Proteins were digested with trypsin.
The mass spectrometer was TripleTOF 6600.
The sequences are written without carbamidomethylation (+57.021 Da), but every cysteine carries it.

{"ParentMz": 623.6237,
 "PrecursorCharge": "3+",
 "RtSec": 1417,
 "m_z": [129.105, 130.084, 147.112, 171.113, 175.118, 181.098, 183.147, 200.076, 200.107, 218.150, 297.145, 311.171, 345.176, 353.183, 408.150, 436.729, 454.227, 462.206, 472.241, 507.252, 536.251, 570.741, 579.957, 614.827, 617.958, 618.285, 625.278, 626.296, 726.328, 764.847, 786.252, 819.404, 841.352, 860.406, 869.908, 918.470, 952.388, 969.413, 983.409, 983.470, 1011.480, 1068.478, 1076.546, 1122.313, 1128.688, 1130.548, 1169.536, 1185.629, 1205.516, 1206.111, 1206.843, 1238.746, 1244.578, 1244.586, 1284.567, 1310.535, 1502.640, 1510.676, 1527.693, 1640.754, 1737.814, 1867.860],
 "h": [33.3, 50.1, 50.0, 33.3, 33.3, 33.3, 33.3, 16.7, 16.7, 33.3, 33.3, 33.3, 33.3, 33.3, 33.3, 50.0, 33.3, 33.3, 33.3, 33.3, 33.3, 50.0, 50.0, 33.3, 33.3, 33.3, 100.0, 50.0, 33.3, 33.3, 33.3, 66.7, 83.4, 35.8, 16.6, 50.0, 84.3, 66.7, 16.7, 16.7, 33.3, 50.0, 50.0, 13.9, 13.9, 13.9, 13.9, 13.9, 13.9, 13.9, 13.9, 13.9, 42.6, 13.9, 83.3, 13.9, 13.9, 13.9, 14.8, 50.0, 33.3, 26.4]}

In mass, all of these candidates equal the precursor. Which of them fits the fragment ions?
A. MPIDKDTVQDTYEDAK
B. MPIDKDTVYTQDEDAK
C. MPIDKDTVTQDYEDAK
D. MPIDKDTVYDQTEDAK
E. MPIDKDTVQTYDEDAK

Chosen: A (MPIDKDTVQDTYEDAK). Ion types: b and y; matched: 13 for A, 9 for B, 11 for C, 9 for D and 10 for E.

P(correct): 0.99
Fragment matches: y1-NH3 at 130.084; y1 at 147.112; y2 at 218.150; int. KDT at 345.176; int. IDKD at 472.241; precursor-NH3(3+) at 617.958; y5 at 625.278; y6 at 726.328; y7 at 841.352; y15-H2O(2+) at 860.406; y8-NH3 at 952.388; y8 at 969.413; b9-NH3 at 1011.480; y9 at 1068.478; y10 at 1169.536; b11 at 1244.586; y11 at 1284.567; y13-NH3 at 1510.676; y13 at 1527.693; y14 at 1640.754; y15 at 1737.814